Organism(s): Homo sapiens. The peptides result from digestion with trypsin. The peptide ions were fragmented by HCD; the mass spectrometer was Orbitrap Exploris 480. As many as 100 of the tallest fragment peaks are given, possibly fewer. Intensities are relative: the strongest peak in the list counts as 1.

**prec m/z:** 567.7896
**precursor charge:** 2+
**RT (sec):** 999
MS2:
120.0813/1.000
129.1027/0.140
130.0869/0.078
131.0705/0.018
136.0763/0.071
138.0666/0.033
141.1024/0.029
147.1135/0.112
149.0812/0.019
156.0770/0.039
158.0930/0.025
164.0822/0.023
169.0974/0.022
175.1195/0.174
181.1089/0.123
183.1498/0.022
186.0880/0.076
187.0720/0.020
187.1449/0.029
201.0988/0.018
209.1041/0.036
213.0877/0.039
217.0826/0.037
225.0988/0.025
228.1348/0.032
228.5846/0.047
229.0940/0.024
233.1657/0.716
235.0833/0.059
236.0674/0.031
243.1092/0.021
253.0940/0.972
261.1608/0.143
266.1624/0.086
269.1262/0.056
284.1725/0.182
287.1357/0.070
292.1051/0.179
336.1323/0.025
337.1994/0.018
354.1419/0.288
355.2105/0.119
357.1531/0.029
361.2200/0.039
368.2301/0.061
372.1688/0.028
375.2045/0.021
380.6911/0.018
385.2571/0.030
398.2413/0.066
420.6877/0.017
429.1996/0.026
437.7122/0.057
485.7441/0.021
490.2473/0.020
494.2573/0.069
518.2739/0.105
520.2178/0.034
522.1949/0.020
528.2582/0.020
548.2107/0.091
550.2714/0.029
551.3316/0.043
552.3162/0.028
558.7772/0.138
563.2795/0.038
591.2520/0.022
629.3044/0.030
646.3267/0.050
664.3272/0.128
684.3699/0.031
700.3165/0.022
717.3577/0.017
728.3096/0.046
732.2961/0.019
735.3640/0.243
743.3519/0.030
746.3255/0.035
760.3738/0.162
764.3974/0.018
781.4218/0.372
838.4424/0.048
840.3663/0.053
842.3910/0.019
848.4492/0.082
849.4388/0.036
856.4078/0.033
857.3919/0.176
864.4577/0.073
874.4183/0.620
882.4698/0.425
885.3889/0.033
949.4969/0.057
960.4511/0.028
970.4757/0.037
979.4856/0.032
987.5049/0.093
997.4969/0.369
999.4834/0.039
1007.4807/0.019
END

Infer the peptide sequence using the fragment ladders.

For the precursor at m/z 567.7896 in charge state 2+, the neutral mass is 1133.565 Da.

Stepping through the y ions from the C-terminus, beginning from water plus a proton (19.018):
y1 147.1135: +128.0957 = K
y2 284.1725: +137.0590 = H
y3 355.2105: +71.0380 = A
y4 518.2739: +163.0634 = Y
y5 646.3267: +128.0528 = Q
y6 760.3738: +114.0471 = N
y7 874.4183: +114.0445 = N
y8 987.5049: +113.0866 = L/I
MH+ - last y ion: 147.07 = F

b series read N-terminus first; origin at a proton (1.007):
b2 261.1608: +260.1535 = a gap consistent with F + L/I
b3 375.2045: +114.0437 = N

Answer: the peptide is FLNNQYAHK, with calculated mass 1133.562 Da. The steps do not tell L from I, so the letters chosen there are not shown by the ladders.

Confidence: very strong, 99%
Identified fragments: 120.0813 (imm F), 129.1027 (y1-H2O), 130.0869 (y1-NH3), 136.0763 (imm Y), 147.1135 (y1), 181.1089 (internal-AH-CO), 201.0988 (internal-NN-CO), 209.1041 (internal-AH), 228.1348 (internal-LN), 229.0940 (internal-NN), 233.1657 (a2), 243.1092 (internal-NQ), 261.1608 (b2), 266.1624 (y2-H2O), 284.1725 (y2), 337.1994 (y3-H2O), 355.2105 (y3), 357.1531 (internal-NNQ), 372.1688 (internal-YAH), 375.2045 (b3), 380.6911 (y6(2+)), 429.1996 (y7-NH3(2+)), 437.7122 (y7(2+)), 485.7441 (y8-NH3(2+)), 494.2573 (y8(2+)), 518.2739 (y4), 520.2178 (internal-NNQY), 629.3044 (y5-NH3), 646.3267 (y5), 743.3519 (y6-NH3), 760.3738 (y6), 857.3919 (y7-NH3), 874.4183 (y7), 970.4757 (y8-NH3), 987.5049 (y8)